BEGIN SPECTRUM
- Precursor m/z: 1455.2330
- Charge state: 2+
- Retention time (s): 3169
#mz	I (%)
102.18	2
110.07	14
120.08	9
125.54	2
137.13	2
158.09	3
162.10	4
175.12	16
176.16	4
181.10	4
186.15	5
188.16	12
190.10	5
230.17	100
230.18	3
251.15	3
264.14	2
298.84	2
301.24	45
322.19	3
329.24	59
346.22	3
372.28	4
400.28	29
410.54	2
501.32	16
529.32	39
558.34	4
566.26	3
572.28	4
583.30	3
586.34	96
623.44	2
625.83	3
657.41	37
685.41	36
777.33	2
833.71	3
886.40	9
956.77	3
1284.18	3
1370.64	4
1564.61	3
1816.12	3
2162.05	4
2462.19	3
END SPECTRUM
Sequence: [TMT6plex]-VAEGVPTTEHLLTGLM[Oxidation]EGQEYSFR 90%
PTMs: a TMT 6/10/11-plex tag on the N-terminus and oxidation on M16
Theoretical neutral mass: 2908.4480 Da
Explained intensity: 86%
Bond coverage: 9 of 23
Protein: Titin (Ttn, A2ASS6)
Organism: Mus musculus
Order not fixed by the main ion series: P6-E17, G18-E20, Y21-S22
Peak annotations:
imm(H) 110.07
imm(F) 120.08
y1-17 158.09
y1 175.12
tag ion 230.17
int HL 251.15
a1 301.24
y2 322.19
b1 329.24
a2 372.28
b2 400.28
a3 501.32
b3 529.32
a4 558.34
int PTTEH 566.26
y4 572.28
b4 586.34
a5 657.41
b5 685.41
y7 886.40

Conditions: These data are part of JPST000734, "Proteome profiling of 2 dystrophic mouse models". The biological material was derived from Mus musculus. Experimental condition: strain: C57BL/6 background; material: tibialis anterior muscle; health: mixed: healthy and Duchenne muscular dystrophy models; time: 16 weeks of age; multiplexed genotypes: wild type, mdx, mdx52 (3 mice each); fraction: IEF fraction 46. Enzyme: trypsin. Spectra were recorded on Q Exactive using HCD fragmentation.